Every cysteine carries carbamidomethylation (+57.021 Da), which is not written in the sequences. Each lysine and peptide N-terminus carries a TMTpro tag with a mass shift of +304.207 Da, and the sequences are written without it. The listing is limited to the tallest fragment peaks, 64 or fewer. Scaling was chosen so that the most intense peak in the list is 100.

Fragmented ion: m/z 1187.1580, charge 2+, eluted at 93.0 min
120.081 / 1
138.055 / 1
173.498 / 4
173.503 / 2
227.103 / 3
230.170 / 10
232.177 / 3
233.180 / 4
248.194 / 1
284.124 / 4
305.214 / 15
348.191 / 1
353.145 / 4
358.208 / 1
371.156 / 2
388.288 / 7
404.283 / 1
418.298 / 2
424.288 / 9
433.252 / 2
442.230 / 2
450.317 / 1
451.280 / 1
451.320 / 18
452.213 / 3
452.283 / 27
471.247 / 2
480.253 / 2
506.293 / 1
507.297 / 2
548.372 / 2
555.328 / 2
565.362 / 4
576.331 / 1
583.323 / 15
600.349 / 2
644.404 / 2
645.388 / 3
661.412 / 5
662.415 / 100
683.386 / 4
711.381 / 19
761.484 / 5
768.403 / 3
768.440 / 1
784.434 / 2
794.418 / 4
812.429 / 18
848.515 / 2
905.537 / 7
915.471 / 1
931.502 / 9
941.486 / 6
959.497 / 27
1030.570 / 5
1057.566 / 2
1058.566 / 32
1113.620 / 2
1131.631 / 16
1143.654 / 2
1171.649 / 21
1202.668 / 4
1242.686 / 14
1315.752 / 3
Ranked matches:
1. FMQTFVLAPEGSVPNK [very high, 99%]
Mods: only the fixed ones
Chemical formula: C97[13C]14H175N21[15N]4O29S
Theoretical neutral mass: 2372.3059 Da
Mass error: -1.9 ppm
Share of listed intensity explained: 85%
Protein's organism: Rattus norvegicus
Residues the ladder does not order: P9-E10
Interpreted peaks:
mz,ion
120.081,imm(F)
227.103,PE internal
284.124,PEG internal
305.214,whole tag
348.191,TFV internal
371.156,PEGS internal
424.288,a1
451.320,y1
452.283,b1
555.328,a2
565.362,y2
583.323,b2
644.404,y3-H2O
645.388,y3-NH3
662.415,y3
683.386,a3
711.381,b3
761.484,y4
784.434,a4
794.418,b4-H2O
812.429,b4
848.515,y5
905.537,y6
931.502,a5
941.486,b5-H2O
959.497,b5
1030.570,a6
1058.566,b6
1113.620,y8-H2O
1131.631,y8
1143.654,a7
1171.649,b7
1202.668,y9
1242.686,b8
1315.752,y10

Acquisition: The biological material was derived from Rattus norvegicus. Recorded for this sample: material: whole brain. The proteins had been digested by trypsin. Instrument: Orbitrap Fusion, HCD.